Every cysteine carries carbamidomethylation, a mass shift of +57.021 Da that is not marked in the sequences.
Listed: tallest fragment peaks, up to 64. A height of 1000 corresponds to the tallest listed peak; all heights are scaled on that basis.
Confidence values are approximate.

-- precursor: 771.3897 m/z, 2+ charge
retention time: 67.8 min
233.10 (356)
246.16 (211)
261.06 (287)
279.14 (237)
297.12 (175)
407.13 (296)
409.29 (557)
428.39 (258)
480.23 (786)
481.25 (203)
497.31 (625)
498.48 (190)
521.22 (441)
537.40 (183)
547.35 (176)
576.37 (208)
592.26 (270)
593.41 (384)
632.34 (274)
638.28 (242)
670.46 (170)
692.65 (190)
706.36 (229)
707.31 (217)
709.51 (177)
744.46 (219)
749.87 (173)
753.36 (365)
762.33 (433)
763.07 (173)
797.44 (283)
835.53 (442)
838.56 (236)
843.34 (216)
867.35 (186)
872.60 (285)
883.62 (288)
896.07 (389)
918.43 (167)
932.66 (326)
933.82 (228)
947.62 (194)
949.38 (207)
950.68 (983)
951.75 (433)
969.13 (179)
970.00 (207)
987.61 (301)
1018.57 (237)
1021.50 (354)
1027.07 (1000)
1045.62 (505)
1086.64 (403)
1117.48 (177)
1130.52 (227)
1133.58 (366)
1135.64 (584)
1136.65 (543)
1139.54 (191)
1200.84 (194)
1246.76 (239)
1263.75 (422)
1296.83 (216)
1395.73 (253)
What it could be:
- MFQNADELLAYVK	almost certain, 99%
Modified residues: none
Calculated mass: 1540.7596 Da
Precursor mass error: +3.4 ppm
Intensity explained: 44%
Bond coverage: 10 of 12
Precursor neutral mass: 1540.765 Da
Identified fragments: 246.16 [y2]; 261.06 [b2-H2O]; 279.14 [b2]; 407.13 [b3]; 409.29 [y3]; 480.23 [y4]; 481.25 [y4 M+1]; 521.22 [b4]; 576.37 [y5-NH3]; 592.26 [b5]; 593.41 [y5]; 632.34 [y11^2]; 706.36 [y6 or y12^2]; 762.33 [parent-H2O^2]; 835.53 [y7]; 949.38 [b8]; 950.68 [y8]; 951.75 [y8 M+1]; 1021.50 [y9]; 1133.58 [b10]; 1135.64 [y10]; 1263.75 [y11]; 1395.73 [b12]

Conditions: Species of origin: Cutibacterium granulosum DSM 20700. The proteins were cleaved with trypsin. Fragmentation by CID; spectra measured on Orbitrap Fusion Lumos. Low-resolution MS/MS; allow 0.5 m/z on fragment masses.